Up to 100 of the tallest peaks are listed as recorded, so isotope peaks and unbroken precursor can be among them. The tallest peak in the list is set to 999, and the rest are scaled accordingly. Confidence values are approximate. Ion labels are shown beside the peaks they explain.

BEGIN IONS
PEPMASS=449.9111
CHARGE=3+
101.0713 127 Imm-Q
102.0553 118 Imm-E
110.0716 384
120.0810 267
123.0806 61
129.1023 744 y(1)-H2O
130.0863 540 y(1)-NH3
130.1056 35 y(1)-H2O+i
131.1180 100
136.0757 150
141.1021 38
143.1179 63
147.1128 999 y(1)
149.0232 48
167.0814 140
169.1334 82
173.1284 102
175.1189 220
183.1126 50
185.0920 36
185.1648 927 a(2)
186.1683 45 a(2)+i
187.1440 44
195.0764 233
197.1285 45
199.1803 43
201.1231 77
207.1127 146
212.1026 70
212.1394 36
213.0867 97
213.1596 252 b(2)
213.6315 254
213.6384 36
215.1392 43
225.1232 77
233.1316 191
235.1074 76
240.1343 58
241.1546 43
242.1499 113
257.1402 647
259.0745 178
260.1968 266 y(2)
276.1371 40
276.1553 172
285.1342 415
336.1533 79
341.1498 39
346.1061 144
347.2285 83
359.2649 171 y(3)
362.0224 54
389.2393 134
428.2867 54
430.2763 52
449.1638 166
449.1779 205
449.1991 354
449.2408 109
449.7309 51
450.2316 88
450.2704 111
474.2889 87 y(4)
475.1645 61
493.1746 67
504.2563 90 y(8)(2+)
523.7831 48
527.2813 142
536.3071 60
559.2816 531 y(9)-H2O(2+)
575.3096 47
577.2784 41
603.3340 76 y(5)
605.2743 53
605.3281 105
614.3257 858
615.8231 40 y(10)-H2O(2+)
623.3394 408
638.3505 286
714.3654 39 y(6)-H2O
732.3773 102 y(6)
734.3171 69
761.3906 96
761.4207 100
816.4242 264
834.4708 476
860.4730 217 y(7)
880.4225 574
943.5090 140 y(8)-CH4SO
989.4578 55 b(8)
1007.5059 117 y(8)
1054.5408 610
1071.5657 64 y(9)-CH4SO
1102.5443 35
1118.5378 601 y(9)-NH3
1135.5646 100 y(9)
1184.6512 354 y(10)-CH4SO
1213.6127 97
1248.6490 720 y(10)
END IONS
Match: VLQM(ox)KEEDVLK
Estimated confidence: 99%
Alternative assignments: -
Calculated mass: 1346.7116 Da; Precursor error: -0.1 ppm; Share of listed intensity explained: 41%; Bond coverage: 10 of 10; Precursor neutral mass: 1346.711 Da

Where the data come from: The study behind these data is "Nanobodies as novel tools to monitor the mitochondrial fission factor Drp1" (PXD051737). This one is from Homo sapiens. Sample conditions: strain: U2OS; material: cell lysate pull-down (bound fraction); extract: nanotrap immunoprecipitation. The sample was digested using trypsin. The peptides were measured on Q Exactive HF. Processing: isotope clusters collapsed and converted to charge 1; other peaks left as measured.